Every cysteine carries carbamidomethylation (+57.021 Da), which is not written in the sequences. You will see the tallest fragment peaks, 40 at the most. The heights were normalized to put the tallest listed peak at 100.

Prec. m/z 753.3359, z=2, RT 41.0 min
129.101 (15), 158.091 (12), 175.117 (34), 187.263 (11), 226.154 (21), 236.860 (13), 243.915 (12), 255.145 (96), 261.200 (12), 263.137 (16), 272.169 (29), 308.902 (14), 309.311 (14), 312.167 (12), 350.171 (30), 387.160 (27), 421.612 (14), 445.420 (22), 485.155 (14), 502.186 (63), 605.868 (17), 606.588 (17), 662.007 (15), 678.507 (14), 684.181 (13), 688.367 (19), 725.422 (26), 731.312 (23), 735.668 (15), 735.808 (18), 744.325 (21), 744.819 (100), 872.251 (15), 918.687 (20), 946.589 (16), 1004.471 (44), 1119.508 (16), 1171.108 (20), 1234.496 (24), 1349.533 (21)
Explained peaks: 158.091 [y1-NH3], 175.117 [y1], 255.145 [y2-NH3], 272.169 [y2], 312.167 [y3-NH3], 387.160 [b3], 485.155 [b4-NH3], 502.186 [b4], 744.325 [parent-H2O++], 744.819 [parent-NH3++], 1004.471 [y9], 1119.508 [y10], 1234.496 [b11], 1349.533 [y12]
Call: RDDDNELMTSGPR
Chance of being right: 0.90
Alternatives: none in contention
Modified residues: none; Formula: C58H96N20O25S; Precursor error: -0.2 ppm; Cleavages seen: 5 of 12; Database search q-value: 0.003; Protein's organism: Homo sapiens; Precursor neutral mass: 1504.657 Da

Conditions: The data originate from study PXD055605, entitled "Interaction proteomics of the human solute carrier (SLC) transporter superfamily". Biological source: Homo sapiens. Affinity purification–mass spectrometry map of protein interactors for about 400 human solute carrier transporters, each expressed as a doxycycline-inducible strep-HA-tagged bait in HEK 293 cells. This subset holds two biological replicate pulldowns of a single bait, SLC15A3. Sample details: strain: HEK 293 Jump In T-REx; material: cells; genotype: overexpression of strep-HA-tagged SLC15A3; treatment: doxycycline induction; dose: 1 µg/mL doxycycline; time: 24 h induction; medium: high-glucose DMEM with 10% FBS; extract: StrepTactin affinity purification. Proteins were subjected to digestion with trypsin. Acquired on Q Exactive with HCD.